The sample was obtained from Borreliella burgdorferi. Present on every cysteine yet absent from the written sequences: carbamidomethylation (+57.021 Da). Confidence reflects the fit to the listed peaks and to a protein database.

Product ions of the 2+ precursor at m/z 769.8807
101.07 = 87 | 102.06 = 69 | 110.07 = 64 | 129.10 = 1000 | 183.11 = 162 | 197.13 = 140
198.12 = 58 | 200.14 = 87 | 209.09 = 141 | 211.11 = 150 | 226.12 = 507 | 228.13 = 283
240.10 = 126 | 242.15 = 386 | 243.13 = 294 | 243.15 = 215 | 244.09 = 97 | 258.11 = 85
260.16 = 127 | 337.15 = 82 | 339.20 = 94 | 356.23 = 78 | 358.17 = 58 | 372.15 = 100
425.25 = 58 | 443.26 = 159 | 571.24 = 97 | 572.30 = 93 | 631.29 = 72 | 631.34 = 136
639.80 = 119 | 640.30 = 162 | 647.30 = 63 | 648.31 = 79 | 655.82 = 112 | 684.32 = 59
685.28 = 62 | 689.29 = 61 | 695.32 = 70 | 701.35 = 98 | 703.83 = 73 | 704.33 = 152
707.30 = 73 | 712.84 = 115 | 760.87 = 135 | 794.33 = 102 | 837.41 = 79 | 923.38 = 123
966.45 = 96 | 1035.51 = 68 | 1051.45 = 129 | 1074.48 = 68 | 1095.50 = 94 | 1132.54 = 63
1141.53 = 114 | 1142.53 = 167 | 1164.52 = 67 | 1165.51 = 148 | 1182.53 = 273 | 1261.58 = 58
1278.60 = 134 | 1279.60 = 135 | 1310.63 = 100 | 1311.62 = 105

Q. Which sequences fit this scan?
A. NKISEECKSIETT, 90%

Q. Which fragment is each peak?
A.
102.06	y1-H2O
226.12	b2-NH3
243.15	b2
339.20	b3-NH3
356.23	b3
425.25	b4-H2O
443.26	b4
572.30	b5
639.80	y11-H2O^2+
640.30	y11-H2O^2+ iso1
684.32	b6-NH3
701.35	b6
760.87	precursor-H2O^2+
1165.51	y10-H2O
1278.60	y11-H2O
1279.60	y11-H2O iso1

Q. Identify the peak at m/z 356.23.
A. Assignment for m/z 356.23: b3, i.e. the first 3 residues (NKI), charge 1+.

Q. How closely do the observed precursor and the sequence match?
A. Theoretical m/z = 769.8720, thus error = +11.3 ppm.

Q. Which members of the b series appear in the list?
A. b2, b3, b4, b5 and b6.